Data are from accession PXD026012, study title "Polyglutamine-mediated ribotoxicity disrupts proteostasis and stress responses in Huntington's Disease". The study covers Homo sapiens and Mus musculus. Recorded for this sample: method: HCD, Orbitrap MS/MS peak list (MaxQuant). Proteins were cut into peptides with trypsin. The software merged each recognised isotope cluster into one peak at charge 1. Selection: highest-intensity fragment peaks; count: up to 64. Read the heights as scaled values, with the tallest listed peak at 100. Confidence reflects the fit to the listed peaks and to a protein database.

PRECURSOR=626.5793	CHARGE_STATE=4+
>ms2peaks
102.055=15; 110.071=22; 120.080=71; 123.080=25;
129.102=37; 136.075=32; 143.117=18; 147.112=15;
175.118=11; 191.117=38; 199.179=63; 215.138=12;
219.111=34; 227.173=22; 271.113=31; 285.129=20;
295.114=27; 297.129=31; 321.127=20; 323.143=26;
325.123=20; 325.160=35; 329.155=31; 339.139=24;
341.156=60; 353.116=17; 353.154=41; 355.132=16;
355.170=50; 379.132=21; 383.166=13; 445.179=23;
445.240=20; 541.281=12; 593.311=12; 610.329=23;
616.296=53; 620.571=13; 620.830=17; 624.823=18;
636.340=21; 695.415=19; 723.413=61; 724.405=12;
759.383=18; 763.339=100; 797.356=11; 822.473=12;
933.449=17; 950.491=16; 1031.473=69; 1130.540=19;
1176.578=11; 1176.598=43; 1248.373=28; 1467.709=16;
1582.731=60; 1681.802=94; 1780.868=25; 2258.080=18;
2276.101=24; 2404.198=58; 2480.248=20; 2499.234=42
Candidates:
- VPREQIVVDLSHPGVSADDQVSR	90%
Modified residues: none; Molecular formula: C106H175N33O37; Calculated mass: 2502.2827 Da; Precursor error: +2.2 ppm; Intensity explained: 24%; Cleavages seen: 9 of 22; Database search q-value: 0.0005; From protein: UDP-glucose 6-dehydrogenase (Ugdh, O70475); Measured neutral mass: 2502.288 Da
What each peak is:
mz,ion
102.055,E immonium
110.071,H immonium
175.118,y1
610.329,b5
695.415,a6
723.413,b6
822.473,b7
950.491,b18²⁺
1130.540,y11
1467.709,y14
1582.731,y15
1681.802,y16
1780.868,y17
2404.198,y22